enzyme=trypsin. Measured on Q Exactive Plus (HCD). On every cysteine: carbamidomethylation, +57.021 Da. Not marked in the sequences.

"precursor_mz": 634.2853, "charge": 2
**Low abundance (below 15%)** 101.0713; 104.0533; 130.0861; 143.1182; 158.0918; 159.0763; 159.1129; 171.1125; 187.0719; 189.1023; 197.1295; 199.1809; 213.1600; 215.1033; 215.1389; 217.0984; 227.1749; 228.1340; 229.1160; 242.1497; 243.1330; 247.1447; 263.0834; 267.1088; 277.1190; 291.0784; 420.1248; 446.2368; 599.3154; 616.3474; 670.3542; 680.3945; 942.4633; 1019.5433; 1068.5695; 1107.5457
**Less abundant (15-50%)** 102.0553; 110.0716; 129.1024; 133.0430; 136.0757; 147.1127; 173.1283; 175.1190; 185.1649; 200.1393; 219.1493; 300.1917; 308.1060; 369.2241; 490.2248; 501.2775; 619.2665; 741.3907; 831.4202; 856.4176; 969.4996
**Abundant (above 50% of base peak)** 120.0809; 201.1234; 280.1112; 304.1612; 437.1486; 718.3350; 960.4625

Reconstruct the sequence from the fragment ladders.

Precursor: m/z 634.2853; charge: 2+; neutral mass: 1266.556 Da.

From the C-terminus, the y series, with water plus one proton (19.018) as its origin:
y1 175.1190: +156.1012 = R
y2 304.1612: +129.0422 = E
y? 490.2248: +186.0636 = a gap that fits W, or A + D, or E + G (order open)
y? 619.2665: +129.0417 = E
y? 718.3350: +99.0685 = V
y? 831.4202: +113.0852 = L/I
y? 960.4625: +129.0423 = E
From the final y ion to the whole peptide (MH+): 307.10 = a gap that fits C(+57.02) + F (order open)

Stepping through the b ions from the N-terminus, beginning from a proton (1.007):
b2 308.1060: +307.0987 = a gap that fits C(+57.02) + F (order open)
b3 437.1486: +129.0426 = E

These steps get as far as [gap 307.0987]ELVE[gap 186.0636]ER, leaving the gaps open. L is written for L/I.

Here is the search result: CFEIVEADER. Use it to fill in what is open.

307.0987: C[Carbamidomethyl]F, 307.099 by calculation
186.0636: AD, 186.064 by calculation
Whole peptide: calculated 1266.555 Da, measured 1266.556.

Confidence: 99%
Peak assignments: 102.0553 is Imm-E; 120.0809 is Imm-F; 133.0430 is a1; 158.0918 is y1-17; 159.0763 is AD-28 internal; 175.1190 is y1; 185.1649 is IV-28 internal; 187.0719 is AD internal; 201.1234 is VE-28 internal; 213.1600 is IV internal; 215.1389 is EI-28 internal; 229.1160 is VE internal; 243.1330 is EI internal; 277.1190 is FE internal; 280.1112 is a2; 304.1612 is y2; 308.1060 is b2; 437.1486 is b3; 490.2248 is y4; 619.2665 is y5; 718.3350 is y6; 831.4202 is y7; 960.4625 is y8